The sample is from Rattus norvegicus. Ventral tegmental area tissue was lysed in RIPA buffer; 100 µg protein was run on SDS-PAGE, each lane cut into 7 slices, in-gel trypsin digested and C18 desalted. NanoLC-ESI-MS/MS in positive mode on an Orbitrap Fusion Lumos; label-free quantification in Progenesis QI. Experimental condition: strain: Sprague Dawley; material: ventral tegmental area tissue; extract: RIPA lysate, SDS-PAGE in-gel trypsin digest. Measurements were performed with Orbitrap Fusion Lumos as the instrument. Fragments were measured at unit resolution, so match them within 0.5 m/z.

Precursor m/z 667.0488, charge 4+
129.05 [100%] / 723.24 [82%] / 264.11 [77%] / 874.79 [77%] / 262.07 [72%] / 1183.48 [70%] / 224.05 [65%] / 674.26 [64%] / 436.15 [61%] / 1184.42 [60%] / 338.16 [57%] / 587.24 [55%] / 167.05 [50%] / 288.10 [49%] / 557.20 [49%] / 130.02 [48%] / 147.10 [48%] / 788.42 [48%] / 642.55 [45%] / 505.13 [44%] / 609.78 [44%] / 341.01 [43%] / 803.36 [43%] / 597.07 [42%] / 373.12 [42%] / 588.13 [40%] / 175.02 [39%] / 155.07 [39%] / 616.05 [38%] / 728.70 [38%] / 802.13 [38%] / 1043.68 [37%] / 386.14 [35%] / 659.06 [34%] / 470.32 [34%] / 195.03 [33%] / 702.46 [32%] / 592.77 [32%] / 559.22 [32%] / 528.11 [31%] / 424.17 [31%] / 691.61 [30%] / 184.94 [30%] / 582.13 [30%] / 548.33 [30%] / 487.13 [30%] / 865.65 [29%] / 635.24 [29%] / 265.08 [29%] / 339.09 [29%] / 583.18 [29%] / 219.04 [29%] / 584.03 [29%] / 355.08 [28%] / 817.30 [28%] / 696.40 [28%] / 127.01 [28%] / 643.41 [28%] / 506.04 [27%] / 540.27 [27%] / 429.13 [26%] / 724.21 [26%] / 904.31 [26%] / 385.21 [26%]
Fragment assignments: 147.10 is y1, 262.07 is y2, 587.24 is y5, 674.26 is y6, 470.32 is y8 2+, 1183.48 is y10, 874.79 is y16 2+, 1043.68 is y20 2+, 219.04 is b2, 386.14 is b3, 691.61 is b14 2+, 129.05 is y1-H2O, 385.21 is b4-H3PO4, 723.24 is b8-H3PO4, 817.30 is y15-NH3 2+ or y15-H2O 2+, 642.55 is p-H3PO4 4+, 724.21 is b8-H3PO4 iso1, 1184.42 is y10 iso1
Candidate sequences:
- M(ox)AS(ph)PPPSGPPSAAHTPFHQSPVEDK	fairly confident, 95%
Monoisotopic mass: 2664.1680 Da; Intensity explained: 35%; Cleavages seen: 11 of 24; Protein: Microtubule-associated protein 1A (Map1a, P34926); Residues: 988-1012; Protein's organism: Rattus norvegicus; Neutral mass: 2664.166 Da; Order not shown by the fragments: M1-A2, P6-P9, P10-H14, P16-F17, H18-Q19, P21-E23